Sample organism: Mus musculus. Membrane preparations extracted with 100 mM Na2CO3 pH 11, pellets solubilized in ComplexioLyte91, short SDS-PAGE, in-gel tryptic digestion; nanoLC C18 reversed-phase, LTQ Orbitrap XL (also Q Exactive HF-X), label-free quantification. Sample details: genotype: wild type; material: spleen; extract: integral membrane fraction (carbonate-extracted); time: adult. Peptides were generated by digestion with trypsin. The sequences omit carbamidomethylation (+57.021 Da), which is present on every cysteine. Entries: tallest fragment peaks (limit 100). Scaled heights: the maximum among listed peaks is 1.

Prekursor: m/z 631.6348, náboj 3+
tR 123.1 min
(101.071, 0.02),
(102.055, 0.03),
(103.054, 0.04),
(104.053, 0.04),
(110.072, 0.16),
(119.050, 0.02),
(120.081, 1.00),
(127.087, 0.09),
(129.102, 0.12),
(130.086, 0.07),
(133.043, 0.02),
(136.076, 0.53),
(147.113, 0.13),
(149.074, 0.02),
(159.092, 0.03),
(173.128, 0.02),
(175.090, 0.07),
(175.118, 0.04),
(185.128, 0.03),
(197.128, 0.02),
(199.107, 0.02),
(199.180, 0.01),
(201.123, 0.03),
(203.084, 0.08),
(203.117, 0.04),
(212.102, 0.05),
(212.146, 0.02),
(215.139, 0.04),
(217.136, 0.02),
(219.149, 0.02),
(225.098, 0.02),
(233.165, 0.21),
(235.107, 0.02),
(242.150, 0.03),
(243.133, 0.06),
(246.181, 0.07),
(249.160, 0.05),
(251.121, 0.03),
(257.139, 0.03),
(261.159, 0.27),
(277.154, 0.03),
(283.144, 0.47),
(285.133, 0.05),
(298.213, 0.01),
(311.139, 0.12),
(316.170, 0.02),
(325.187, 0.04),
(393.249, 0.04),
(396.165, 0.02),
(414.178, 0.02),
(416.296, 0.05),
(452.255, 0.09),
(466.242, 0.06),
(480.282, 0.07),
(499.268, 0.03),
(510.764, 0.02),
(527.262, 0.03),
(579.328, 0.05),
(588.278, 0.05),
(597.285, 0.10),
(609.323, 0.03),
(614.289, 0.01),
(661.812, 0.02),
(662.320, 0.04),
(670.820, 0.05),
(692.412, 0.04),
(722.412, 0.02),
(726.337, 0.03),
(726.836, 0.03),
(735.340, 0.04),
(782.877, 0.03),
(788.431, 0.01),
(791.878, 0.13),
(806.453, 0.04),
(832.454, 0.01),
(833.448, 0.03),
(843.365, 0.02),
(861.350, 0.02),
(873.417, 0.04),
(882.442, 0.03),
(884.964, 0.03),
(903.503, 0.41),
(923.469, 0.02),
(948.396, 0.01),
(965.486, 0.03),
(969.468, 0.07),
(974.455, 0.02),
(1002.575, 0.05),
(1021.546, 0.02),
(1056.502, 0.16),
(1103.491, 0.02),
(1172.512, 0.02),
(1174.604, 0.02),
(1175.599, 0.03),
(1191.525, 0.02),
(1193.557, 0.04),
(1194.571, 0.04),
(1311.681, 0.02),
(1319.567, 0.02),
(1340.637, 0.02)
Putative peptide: FYLEFHSSCLESFVK, 0.99
Formula: C89H125N19O25S
Matched intensity: 61%
Cleavages seen: 14 of 14
Protein: Phosphatidylinositol 3,4,5-trisphosphate 5-phosphatase 1 (Inpp5d, Q9ES52)
Residues: 751-765
Precursor neutral mass: 1891.883 Da
Explained peaks: 120.081: imm F | 136.076: imm Y | 283.144: a2 | 110.072: imm H | 1056.502: y9 | 147.113: y1 | 791.878: y13(2+) | 311.139: b2 | 129.102: y1-18 | 597.285: y10(2+) | 480.282: y4 | 969.468: y8 | 130.086: y1-17 | 246.181: y2 | 243.133: LE internal | 670.820: y11(2+) | 285.133: FH internal | 588.278: y10-18(2+) | 249.160: YL-28 internal | 215.139: LE-28 internal | 393.249: y3 | 1193.557: y10 | 873.417: y14(2+) | 735.340: y12(2+) | 609.323: y5 | 726.836: y12-18(2+) M+1 | 726.337: y12-18(2+) | 527.262: LEFH internal | 277.154: YL internal | 102.055: imm E | 257.139: FH-28 internal | 782.877: y13-18(2+) | 882.442: y7 | 133.043: imm C(cam) | 197.128: y3(2+) | 225.098: HS internal | 414.178: EFH internal | 722.412: y6 | 661.812: y11-18(2+) | 1340.637: y11 | 396.165: EFH-18 internal | 235.107: SF internal